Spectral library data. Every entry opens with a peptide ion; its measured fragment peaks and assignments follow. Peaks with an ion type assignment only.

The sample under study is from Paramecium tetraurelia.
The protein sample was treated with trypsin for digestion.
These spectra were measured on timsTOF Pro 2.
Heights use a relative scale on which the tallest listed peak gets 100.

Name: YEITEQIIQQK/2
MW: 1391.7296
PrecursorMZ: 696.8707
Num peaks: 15
129.102 36 y1-H2O
136.075 75 immonium Y
147.113 13 y1
215.139 15 internal IT
257.159 8 y2-H2O
265.118 51 a2
293.112 100 b2
386.202 16 y3-NH3
403.228 19 y3
516.322 14 y4
629.399 17 y5
757.451 12 y6
886.483 14 y7
987.542 61 y8
1100.629 56 y9
Match confidence: 99%